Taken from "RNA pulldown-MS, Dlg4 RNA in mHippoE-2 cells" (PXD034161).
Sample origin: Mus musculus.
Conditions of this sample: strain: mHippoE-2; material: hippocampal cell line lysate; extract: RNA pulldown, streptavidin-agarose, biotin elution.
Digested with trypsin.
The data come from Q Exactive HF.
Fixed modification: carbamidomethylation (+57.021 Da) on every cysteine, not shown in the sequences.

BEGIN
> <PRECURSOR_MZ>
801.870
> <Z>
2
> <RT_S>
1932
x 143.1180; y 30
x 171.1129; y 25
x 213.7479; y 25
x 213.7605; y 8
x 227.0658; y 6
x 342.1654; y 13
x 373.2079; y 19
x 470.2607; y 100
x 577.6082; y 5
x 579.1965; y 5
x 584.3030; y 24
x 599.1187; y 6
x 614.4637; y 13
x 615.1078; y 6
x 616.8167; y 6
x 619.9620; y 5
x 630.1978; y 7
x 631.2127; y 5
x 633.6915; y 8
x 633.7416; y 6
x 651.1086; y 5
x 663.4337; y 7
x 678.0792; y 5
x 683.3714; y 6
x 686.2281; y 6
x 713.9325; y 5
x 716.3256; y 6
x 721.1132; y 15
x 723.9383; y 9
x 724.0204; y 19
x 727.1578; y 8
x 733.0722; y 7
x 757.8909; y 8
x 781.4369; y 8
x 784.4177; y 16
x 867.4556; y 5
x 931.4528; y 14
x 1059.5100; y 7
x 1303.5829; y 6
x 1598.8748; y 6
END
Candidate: AVEDEQM(+15.99)TVNPPEK
Certainty: near certain
Modifications: oxidation on M7
Monoisotopic mass: 1601.7243 Da
Explained intensity: 51%
Backbone bonds with an ion: 9 of 13
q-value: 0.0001
Protein: Nestin (Nes, Q6P5H2)
Precursor neutral mass: 1601.725 Da
Order taken from the database: A1-V2, D4-E5, P12-K14
Ions assigned: 470.26 (y4), 143.12 (a2), 171.11 (b2), 584.30 (y5), 373.21 (y3), 784.42 (y7), 931.45 (y8), 1059.51 (y9), 683.37 (y6), 1303.58 (y11), 867.46 (y8-CH4SO)